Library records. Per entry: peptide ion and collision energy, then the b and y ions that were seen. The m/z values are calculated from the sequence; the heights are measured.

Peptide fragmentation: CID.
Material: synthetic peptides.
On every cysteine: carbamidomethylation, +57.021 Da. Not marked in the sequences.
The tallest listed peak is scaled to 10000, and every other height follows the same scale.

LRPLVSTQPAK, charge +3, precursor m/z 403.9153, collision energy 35
(290.202,10000) = b5^2+,
(315.203,2856) = y3,
(316.174,6431) = y6^2+,
(333.719,2142) = b6^2+,
(443.261,1428) = y4,
(448.272,2142) = b8^2+,
(480.329,3572) = b4,
(532.317,1428) = b10^2+,
(544.309,1428) = y5,
(579.398,3572) = b5,
(631.341,6431) = y6

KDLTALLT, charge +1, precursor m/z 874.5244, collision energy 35
(346.234,100) = y3,
(357.213,300) = b3,
(458.261,200) = b4,
(529.298,800) = b5,
(642.382,3101) = b6,
(755.466,10000) = b7

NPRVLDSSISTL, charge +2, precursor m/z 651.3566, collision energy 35
(233.150,1765) = y2,
(320.182,2646) = y3,
(348.195,294) = b6^2+,
(433.266,588) = y4,
(435.227,294) = b8^2+,
(467.272,883) = b4,
(491.769,2059) = b9^2+,
(520.298,2354) = y5,
(535.285,2059) = b10^2+,
(580.357,3530) = b5,
(585.809,7354) = b11^2+,
(594.335,1471) = y11^2+,
(607.330,2646) = y6,
(695.383,2942) = b6,
(722.357,1765) = y7,
(782.416,1471) = b7,
(835.441,588) = y8,
(869.448,2059) = b8,
(982.532,10000) = b9,
(1069.564,3530) = b10,
(1170.611,588) = b11